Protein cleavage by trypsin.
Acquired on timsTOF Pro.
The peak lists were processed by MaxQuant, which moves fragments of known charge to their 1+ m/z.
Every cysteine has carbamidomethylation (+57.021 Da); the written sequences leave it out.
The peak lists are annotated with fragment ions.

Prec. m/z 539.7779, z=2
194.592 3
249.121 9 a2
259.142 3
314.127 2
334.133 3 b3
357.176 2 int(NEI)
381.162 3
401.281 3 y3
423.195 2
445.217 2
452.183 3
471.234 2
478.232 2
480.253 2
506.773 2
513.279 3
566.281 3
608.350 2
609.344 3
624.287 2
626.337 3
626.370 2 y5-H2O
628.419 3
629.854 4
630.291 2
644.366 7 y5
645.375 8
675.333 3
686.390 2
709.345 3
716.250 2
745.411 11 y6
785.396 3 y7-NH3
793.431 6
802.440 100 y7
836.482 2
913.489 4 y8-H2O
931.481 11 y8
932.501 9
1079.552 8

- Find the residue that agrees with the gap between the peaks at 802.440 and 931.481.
  For a gap of 129.041, the match is glutamate (E), with residue mass 129.043.

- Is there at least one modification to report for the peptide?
  No, nothing to report.

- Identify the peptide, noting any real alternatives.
  FEGTNEILR 0.99

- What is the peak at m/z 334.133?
  The annotation at m/z 334.133 is b3, which stands for the first 3 residues (FEG), charge 1+.

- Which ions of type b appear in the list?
  b3.

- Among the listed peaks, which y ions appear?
  y3, y5, y6, y7 and y8.

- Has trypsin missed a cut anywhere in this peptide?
  No, none.